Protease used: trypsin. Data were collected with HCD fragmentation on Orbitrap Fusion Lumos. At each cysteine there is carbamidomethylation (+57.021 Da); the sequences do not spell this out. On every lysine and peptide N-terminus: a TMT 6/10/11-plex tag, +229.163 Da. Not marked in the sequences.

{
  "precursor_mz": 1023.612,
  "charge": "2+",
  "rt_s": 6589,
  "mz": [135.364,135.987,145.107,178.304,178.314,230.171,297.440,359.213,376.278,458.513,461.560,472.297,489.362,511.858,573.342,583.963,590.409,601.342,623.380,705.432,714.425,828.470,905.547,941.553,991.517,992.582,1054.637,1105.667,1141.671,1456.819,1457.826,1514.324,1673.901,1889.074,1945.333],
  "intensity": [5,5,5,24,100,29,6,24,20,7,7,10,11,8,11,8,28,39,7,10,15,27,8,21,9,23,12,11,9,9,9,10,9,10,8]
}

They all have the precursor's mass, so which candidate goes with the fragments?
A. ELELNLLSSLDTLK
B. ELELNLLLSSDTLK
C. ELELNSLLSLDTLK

Candidate A. Count of matched b and y ions: 16 for A, 14 for B and 12 for C.

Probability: 99%
Ions assigned:
601.342 → b(3)
230.171 → intact tag
590.409 → y(3)
828.470 → b(5)
359.213 → b(1)
992.582 → y(7)
941.553 → b(6)
376.278 → y(1)
714.425 → b(4)
1054.637 → b(7)
489.362 → y(2)
1105.667 → y(8)
573.342 → a(3)
472.297 → b(2)
705.432 → y(4)
1457.826 → b(11) M+1
1141.671 → b(8)
1456.819 → b(11)
905.547 → y(6)